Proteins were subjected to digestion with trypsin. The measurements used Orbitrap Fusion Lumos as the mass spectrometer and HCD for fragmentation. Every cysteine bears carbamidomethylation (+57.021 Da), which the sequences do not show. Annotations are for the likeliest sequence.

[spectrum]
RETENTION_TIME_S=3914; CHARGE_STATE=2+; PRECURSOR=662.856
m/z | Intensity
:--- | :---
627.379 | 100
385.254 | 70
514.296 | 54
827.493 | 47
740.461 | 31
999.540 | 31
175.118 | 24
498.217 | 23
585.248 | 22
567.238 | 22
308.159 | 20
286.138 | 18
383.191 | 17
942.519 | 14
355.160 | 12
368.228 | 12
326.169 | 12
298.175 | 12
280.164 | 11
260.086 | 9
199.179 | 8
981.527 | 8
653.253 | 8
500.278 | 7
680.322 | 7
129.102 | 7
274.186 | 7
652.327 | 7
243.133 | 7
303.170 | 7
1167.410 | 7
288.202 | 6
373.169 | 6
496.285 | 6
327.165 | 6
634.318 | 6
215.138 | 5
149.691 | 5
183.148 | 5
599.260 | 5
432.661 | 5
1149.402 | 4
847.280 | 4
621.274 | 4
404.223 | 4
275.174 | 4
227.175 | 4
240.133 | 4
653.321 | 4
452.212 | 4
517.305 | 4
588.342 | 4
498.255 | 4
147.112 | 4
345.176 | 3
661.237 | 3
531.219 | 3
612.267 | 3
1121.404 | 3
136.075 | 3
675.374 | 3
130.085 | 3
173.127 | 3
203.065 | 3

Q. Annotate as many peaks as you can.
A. y1 (175.118), y2 (288.202), y3 (385.254), y4 (514.296), y5 (627.379), y6 (740.461), y7 (827.493), y8 (942.519), y9 (999.540), y9 2+ (500.278), b3 (326.169), b4 (383.191), b5 (498.217), b6 (585.248), y3-NH3 (368.228), y4-H2O (496.285), y9-H2O (981.527), b3-H2O (308.159), b6-H2O (567.238), b7-H2O (680.322), a3 (298.175), II-CO internal (199.179), DS internal (203.065), TI internal (215.138), II internal (227.175), IE internal (243.133), GDS internal (260.086), IGD internal (286.138), IGDS internal (373.169)

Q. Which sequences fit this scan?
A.
1. (-17.03)-QTIGDSIIEPLR - confident